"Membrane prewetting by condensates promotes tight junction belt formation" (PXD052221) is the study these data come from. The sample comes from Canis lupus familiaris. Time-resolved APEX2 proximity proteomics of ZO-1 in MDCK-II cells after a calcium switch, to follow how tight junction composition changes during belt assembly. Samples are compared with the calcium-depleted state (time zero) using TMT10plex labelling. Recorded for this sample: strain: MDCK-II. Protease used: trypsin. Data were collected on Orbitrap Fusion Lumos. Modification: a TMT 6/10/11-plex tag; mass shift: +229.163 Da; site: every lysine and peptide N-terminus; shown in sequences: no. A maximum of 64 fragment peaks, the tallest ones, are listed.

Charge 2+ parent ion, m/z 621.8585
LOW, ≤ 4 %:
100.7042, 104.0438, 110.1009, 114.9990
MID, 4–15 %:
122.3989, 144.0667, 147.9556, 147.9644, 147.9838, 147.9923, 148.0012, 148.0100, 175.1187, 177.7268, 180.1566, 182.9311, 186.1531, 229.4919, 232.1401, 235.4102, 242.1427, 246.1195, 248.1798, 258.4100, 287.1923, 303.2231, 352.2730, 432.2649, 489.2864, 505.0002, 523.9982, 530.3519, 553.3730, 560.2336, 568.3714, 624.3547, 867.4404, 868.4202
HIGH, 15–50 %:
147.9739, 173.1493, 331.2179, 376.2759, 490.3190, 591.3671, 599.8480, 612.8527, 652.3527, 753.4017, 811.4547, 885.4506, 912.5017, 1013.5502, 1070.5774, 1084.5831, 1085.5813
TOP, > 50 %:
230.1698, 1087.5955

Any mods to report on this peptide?
None to report.

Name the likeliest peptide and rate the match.
TTGYTNK
How sure: 99%
Also possible: nothing close

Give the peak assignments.
intact tag	230.1698
a1+	303.2231
b1+	331.2179
y1+	376.2759
b2+	432.2649
b3+	489.2864
y2+	490.3190
y3+	591.3671
p-H2O++	612.8527
a4+	624.3547
b4+	652.3527
b5+	753.4017
y5+	811.4547
b6+	867.4404
y6+	912.5017

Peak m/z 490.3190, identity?
m/z 490.3190 is identified as y2+, representing the last 2 residues (NK), charge 1+.

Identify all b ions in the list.
b1, b2, b3, b4, b5 and b6.

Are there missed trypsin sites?
Missed sites: 0.

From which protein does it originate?
3'-5' RNA helicase YTHDC2 (YTHDC2, A0A8C0SAP7), residues 385 to 391.